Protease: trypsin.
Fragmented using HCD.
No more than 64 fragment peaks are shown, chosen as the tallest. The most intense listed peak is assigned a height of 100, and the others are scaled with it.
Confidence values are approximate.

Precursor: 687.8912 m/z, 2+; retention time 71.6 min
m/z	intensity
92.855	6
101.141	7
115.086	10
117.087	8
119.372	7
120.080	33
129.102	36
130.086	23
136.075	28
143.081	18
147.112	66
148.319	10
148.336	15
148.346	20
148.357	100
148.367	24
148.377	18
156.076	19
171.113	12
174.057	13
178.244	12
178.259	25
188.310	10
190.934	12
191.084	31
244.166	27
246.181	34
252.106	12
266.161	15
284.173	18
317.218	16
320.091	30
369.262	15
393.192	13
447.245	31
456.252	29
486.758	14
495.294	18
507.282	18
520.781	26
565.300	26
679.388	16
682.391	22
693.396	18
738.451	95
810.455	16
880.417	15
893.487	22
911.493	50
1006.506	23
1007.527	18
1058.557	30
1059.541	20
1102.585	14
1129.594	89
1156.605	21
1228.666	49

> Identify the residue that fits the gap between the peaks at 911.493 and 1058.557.
The observed gap, 147.064, agrees with the residue mass of phenylalanine (F), 147.068.

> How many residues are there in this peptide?
The peptide is 13 residues long.

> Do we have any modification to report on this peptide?
No.

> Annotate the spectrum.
[(147.112, "y1"), (246.181, "y2"), (317.218, "y3"), (693.396, "y7"), (1006.506, "y10"), (369.262, "b3"), (682.391, "b6"), (810.455, "b8"), (911.493, "b9"), (456.252, "b9 2+"), (1058.557, "b10"), (1129.594, "b11"), (565.300, "b11 2+"), (1228.666, "b12"), (129.102, "y1-H2O"), (130.086, "y1-NH3"), (893.487, "b9-H2O"), (447.245, "b9-H2O 2+"), (520.781, "b10-H2O 2+"), (679.388, "precursor-NH3 2+"), (171.113, "internal AV"), (120.080, "immonium F")]

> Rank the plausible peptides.
LVRPTDGATFAVK - near certain, 99%

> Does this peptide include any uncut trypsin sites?
None were missed.

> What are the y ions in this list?
y1, y2, y3, y7 and y10.

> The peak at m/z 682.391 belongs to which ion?
The peak at m/z 682.391 is assigned to b6, which represents the first 6 residues (LVRPTD), charge 1+.